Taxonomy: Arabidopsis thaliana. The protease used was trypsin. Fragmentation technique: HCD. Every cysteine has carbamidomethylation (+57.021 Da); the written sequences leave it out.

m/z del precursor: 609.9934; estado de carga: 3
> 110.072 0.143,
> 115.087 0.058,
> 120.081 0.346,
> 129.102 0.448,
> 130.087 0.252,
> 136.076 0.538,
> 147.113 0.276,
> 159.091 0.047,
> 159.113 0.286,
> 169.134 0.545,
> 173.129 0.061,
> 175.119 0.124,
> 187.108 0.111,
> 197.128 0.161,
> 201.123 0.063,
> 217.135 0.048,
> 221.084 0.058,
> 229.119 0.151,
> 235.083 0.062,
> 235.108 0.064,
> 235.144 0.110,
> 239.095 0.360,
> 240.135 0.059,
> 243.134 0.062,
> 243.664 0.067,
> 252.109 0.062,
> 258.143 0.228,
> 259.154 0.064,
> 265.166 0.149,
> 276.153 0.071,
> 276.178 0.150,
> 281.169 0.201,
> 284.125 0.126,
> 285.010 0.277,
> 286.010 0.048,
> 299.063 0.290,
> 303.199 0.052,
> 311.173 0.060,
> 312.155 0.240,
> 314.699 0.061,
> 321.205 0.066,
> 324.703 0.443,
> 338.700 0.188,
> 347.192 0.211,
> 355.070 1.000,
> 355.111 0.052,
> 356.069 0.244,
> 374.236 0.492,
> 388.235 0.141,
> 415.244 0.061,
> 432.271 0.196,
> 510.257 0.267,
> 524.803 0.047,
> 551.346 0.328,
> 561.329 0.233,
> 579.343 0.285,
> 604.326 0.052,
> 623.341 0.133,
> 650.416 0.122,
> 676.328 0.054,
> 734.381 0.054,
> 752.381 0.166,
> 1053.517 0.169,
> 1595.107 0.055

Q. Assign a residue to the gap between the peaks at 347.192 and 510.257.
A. The difference is 163.065, which corresponds to tyrosine (Y), residue mass 163.063.

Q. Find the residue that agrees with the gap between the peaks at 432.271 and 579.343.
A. The distance between the peaks is 147.072, which fits the residue mass of phenylalanine (F), 147.068.

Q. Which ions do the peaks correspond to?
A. {"147.113": "y1+ +K", "276.153": "y2+ +E", "347.192": "y3+ +A", "510.257": "y4+ +Y", "623.341": "y5+ +L", "752.381": "y6+ +E", "1053.517": "y9+ +DSV", "432.271": "b3+ +RFK", "579.343": "b4+ +F", "338.700": "b5++ +P", "388.235": "b6++ +V", "129.102": "y1-H2O+", "130.087": "y1-NH3+", "258.143": "y2-H2O+", "415.244": "b3-NH3+", "561.329": "b4-H2O+", "281.169": "b4-H2O++", "276.178": "a2+", "551.346": "a4+", "312.155": "int(PVD)", "120.081": "F immonium", "136.076": "Y immonium"}

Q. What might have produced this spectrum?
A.
1. RFKFPVDSVELYAEK, confident